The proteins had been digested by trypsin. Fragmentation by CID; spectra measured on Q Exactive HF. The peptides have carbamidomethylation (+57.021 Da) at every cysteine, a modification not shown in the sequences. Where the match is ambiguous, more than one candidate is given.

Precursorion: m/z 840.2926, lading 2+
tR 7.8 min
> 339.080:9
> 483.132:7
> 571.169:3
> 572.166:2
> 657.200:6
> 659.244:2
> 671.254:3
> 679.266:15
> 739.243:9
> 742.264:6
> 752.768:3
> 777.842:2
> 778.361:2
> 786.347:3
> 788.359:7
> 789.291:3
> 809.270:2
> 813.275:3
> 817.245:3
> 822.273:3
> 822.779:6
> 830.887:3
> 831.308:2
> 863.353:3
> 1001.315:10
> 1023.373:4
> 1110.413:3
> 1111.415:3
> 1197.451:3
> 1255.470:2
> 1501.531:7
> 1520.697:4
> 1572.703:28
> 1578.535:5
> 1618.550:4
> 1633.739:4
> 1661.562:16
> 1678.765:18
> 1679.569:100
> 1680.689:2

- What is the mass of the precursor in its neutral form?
  It is 1678.571 Da, since (m/z − 1.00728) × 2 gives that value.

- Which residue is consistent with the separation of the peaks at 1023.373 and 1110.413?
  Gap 87.040: serine (S), residue mass 87.032.

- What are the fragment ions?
  y2 at 339.080, y4 at 483.132, y6 at 657.200, y9 at 1001.315, y12^2 at 739.243, y13 at 1578.535, b5 at 679.266, b7 at 863.353, b8 at 1023.373, b9 at 1110.413, b10 at 1197.451, b12^2 at 671.254, b13 at 1501.531, b13-H2O^2 at 742.264, prec at 1679.569, b9+i at 1111.415

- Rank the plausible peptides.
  {"TTCCRPSCSSGSCC": "99%"}